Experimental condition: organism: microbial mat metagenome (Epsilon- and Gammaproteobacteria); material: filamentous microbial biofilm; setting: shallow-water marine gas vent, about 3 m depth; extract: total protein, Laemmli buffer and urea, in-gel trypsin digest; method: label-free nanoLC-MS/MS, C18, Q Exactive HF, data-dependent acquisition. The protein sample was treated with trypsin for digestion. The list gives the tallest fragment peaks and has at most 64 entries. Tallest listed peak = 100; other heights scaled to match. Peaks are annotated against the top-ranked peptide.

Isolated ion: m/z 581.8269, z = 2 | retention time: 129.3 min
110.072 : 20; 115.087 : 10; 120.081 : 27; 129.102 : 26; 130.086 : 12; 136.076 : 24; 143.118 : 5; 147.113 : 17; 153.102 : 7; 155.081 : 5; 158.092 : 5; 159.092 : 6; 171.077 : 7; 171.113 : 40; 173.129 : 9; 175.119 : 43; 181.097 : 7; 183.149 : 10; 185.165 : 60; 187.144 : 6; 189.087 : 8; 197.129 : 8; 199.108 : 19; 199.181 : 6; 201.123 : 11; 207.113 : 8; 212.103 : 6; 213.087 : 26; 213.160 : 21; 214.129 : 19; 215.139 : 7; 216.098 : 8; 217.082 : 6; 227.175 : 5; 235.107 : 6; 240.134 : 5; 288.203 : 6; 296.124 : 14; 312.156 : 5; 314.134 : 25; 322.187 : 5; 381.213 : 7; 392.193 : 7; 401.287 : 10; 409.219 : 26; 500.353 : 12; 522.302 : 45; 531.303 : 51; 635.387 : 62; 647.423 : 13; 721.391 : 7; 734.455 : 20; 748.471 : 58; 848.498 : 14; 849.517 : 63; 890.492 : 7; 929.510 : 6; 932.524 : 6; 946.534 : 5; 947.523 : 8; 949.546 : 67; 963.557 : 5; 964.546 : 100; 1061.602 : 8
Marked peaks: 175.119 = y1, 322.187 = y2, 409.219 = y3, 522.302 = y4, 635.387 = y5, 748.471 = y6, 849.517 = y7, 964.546 = y8, 1061.602 = y9, 531.303 = y9(2+), 199.108 = b2, 314.134 = b3, 158.092 = y1-NH3, 392.193 = y3-NH3, 946.534 = y8-H2O, 947.523 = y8-NH3, 181.097 = b2-H2O, 296.124 = b3-H2O, 171.113 = a2, 173.129 = int IS-CO, 187.144 = int TI-CO, 189.087 = int N[Deamidated]T-CO, 197.129 = int TI-H2O, 199.181 = int IL-CO, 201.123 = int IS, 207.113 = int SF-CO, 213.087 = int PN[Deamidated], 215.139 = int TI, 217.082 = int N[Deamidated]T, 227.175 = int IL, 235.107 = int SF, 120.081 = Imm-F
Peptide matches:
1. TPN[Deamidated]TILISFR (secure)
Modifications: deamidation on N3
Chemical formula: C53H87N13O16
Mass error: -0.1 ppm
Cleavages seen: 9 of 9
Order not fixed by the main ion series: none